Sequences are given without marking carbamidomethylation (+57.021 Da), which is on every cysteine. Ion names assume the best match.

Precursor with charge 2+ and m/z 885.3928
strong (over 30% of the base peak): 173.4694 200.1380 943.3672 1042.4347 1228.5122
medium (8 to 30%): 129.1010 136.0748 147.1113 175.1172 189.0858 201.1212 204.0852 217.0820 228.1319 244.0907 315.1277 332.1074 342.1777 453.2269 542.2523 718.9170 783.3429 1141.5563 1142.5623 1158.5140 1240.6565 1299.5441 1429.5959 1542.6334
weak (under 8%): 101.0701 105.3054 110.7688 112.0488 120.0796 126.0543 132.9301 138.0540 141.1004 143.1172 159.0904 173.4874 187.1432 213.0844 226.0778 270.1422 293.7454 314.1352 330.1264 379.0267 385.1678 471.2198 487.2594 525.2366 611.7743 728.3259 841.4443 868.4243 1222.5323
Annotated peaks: 120.08 [Imm-F], 159.09 [Imm-W], 175.12 [y1], 200.14 [a2], 226.08 [NE-H2O internal], 228.13 [b2], 244.09 [NE internal], 315.13 [NEA internal], 342.18 [b3], 453.23 [y3], 471.22 [b4], 542.25 [b5], 728.33 [b6], 783.34 [y6], 943.37 [y7], 1042.43 [y8], 1228.51 [y9], 1299.54 [y10], 1542.63 [y12]
Candidate: NINEAWVCTNDMFR - confident
Modifications: only the fixed ones | Precursor mass error: +2.8 ppm | Bonds covered: 9 of 13 | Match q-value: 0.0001 | Observed mass: 1768.771 Da | Order taken from the database: N1-I2, T9-D11, M12-F13

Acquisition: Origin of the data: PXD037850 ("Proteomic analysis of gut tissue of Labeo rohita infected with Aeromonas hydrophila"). Biological source: Labeo rohita. Sample conditions: material: intestine tissue; treatment: vehicle (PBS injection); time: 48 hours post infection. The peptides come from proteins digested with trypsin. Mass spectrometer: Orbitrap Fusion. Fragmentation method: HCD.